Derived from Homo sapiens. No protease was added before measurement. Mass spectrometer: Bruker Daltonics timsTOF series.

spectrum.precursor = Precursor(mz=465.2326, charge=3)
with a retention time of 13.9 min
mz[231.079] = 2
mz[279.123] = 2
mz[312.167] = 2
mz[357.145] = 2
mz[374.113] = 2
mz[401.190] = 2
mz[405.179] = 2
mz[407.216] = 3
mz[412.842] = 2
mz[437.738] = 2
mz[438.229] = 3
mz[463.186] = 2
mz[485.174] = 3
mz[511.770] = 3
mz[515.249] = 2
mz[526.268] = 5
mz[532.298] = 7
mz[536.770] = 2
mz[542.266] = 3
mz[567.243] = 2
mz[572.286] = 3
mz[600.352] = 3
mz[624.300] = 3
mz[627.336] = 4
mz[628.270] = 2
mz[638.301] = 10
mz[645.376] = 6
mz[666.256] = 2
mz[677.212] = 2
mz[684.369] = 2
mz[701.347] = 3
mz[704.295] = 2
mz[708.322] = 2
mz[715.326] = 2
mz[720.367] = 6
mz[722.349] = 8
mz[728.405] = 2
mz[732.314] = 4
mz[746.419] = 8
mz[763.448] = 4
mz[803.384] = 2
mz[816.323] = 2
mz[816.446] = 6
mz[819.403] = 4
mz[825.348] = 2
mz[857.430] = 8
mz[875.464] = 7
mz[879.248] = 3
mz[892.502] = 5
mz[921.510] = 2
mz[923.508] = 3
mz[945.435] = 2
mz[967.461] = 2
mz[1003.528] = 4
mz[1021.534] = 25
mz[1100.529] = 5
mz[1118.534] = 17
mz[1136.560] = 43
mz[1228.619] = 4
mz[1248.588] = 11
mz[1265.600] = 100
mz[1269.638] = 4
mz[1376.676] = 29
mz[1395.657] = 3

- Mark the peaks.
  y10 1265.600
y9 1136.560
y8 1021.534
y9-H2O 1118.534
y10-NH3 1248.588
y6-NH3 746.419
y4-NH3 532.298
y7-NH3 875.464
y5-NH3 645.376
y7 892.502
y8-H2O 1003.528
b10 1228.619
y6 763.448
y10-H2O 2+ 624.300
y7-NH3 2+ 438.229
b4-NH3 485.174
y7-H2O 2+ 437.738
b9 2+ 536.770
internal-EDE 374.113

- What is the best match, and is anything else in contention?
  KEDEETLARRF
Estimated probability: 0.99